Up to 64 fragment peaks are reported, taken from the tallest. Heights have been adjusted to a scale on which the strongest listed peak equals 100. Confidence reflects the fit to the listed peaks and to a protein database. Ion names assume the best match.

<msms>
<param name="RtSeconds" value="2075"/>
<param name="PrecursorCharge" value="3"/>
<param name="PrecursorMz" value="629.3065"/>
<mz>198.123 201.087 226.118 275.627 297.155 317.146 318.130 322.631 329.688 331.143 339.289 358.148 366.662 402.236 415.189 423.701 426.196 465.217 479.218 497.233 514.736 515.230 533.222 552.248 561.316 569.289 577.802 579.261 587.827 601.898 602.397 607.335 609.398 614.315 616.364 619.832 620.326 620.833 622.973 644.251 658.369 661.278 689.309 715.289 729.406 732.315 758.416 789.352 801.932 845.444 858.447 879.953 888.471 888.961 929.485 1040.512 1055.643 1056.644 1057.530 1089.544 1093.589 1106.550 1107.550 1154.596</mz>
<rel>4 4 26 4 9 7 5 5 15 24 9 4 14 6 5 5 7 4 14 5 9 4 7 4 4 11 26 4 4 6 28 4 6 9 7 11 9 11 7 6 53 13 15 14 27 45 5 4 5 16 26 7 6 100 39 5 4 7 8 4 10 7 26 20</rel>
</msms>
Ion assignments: 561.316 [y4], 658.369 [y5 +P], 329.688 [y5++], 729.406 [y6 +A], 858.447 [y7 +E], 929.485 [y8 +A], 1154.596 [y10 +PQ], 577.802 [y10++], 318.130 [b2 +(+43.01)-HH], 533.222 [b4 +SQ], 661.278 [b5 +Q], 331.143 [b5++], 732.315 [b6 +A], 366.662 [b6++], 415.189 [b7++ +P], 479.218 [b8++ +Q], 514.736 [b9++ +A], 579.261 [b10++ +E], 1040.512 [y9-NH3], 569.289 [y10-NH3++], 644.251 [b5-NH3], 322.631 [b5-NH3++], 715.289 [b6-NH3], 358.148 [b6-NH3++], 198.123 [int PQ-CO], 201.087 [int AE], 226.118 [int PQ], 297.155 [int QAP], 426.196 [int PQAE], 497.233 [int PQAEA]
Candidate peptides: {"(+43.01)-HHSQQAPQAEAPC(+57.02)LLR": "99%"}
PTMs: carbamylation on the N-terminus and carbamidomethylation on C13
Theoretical neutral mass: 1884.9013 Da
Explained intensity: 55%
Taxon: Homo sapiens
Measured neutral mass: 1884.898 Da

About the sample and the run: The biological source of the sample is Homo sapiens. Recorded for this sample: strain: BT-474; material: cultured breast cancer cells; extract: full proteome, hydrophilic strong anion exchange fractionation; fraction: 4. Protein cleavage by trypsin. Ion dissociation was performed by HCD.